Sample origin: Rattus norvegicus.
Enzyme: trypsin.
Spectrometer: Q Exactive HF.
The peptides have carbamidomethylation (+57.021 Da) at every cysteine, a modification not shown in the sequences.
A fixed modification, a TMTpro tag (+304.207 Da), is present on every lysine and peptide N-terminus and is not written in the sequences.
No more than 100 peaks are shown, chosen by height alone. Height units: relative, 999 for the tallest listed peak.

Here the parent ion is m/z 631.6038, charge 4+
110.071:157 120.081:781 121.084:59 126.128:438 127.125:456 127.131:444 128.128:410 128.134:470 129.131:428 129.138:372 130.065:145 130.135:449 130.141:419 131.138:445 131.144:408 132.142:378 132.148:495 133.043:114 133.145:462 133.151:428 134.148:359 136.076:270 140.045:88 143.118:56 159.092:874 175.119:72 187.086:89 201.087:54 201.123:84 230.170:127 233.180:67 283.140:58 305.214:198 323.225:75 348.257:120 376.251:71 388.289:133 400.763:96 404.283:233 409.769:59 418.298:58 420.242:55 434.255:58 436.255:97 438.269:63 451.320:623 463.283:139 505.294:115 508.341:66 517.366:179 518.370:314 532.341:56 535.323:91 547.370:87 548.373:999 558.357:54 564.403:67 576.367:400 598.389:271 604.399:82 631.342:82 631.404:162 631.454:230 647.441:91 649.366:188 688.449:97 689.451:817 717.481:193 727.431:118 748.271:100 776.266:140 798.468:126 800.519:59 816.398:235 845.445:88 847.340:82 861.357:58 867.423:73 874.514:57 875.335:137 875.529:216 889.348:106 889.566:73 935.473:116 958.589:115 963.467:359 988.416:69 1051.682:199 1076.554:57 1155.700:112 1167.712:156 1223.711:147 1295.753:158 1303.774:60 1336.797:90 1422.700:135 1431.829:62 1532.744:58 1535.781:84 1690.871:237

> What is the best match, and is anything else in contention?
ASILWLIGEYCEHVPK (prob. 99%)

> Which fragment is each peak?
110.07: imm. H, 126.13: tag reporter, 127.13: tag reporter, 127.13: tag reporter, 128.13: tag reporter, 128.13: tag reporter, 129.13: tag reporter, 129.14: tag reporter, 130.14: tag reporter, 130.14: tag reporter, 131.14: tag reporter, 131.14: tag reporter, 132.14: tag reporter, 132.15: tag reporter, 133.04: imm. C(cam), 133.15: tag reporter, 133.15: tag reporter, 134.15: tag reporter, 136.08: imm. Y, 159.09: imm. W, 305.21: tag ion, 348.26: a1, 376.25: b1, 451.32: y1, 463.28: b2, 548.37: y2, 558.36: b3-H2O, 576.37: b3, 647.44: y3, 689.45: b4, 875.53: b5, 1422.70: y9, 1535.78: y10

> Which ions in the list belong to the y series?
y1, y2, y3, y9 and y10.